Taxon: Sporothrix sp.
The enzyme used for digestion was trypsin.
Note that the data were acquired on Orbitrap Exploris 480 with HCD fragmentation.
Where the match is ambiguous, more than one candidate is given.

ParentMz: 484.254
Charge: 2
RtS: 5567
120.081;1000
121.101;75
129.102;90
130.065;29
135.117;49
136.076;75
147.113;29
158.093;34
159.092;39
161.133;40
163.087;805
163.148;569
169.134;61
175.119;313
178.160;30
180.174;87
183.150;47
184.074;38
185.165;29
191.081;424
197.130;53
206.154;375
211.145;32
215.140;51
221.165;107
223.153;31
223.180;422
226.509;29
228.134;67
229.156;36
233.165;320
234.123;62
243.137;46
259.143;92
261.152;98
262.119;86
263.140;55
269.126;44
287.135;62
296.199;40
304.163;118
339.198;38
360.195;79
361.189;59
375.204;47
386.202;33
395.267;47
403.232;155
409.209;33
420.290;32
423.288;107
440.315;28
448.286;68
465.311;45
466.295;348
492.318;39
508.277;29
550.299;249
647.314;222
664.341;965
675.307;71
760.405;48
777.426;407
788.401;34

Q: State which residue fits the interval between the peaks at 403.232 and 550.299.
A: They sit 147.067 apart, and that matches phenylalanine (F) (residue mass 147.068).

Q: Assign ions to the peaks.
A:
- y1, 175.12
- y3, 403.23
- y4, 550.30
- y6, 777.43
- b1, 191.08
- b2, 304.16
- b5, 664.34
- y1-NH3, 158.09
- y2-NH3, 287.14
- y3-NH3, 386.20
- y6-NH3, 760.41
- b5-NH3, 647.31
- a1, 163.09
- internal-IN, 228.13
- internal-NF-CO, 234.12
- internal-NF, 262.12
- internal-NFV, 361.19
- internal-INF, 375.20
- F immonium, 120.08

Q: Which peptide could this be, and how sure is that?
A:
- [Carbamyl]-FINFVER 90%

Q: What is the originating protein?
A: ATP synthase subunit G atp20 (ATP20, A0ABP0E5D0, Sporothrix epigloea), residues 96 to 102.

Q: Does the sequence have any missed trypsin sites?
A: No site was missed.

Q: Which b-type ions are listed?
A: b1, b2 and b5.

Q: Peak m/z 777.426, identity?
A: Identity of m/z 777.426: y6 - the last 6 residues (INFVER), charge 1+.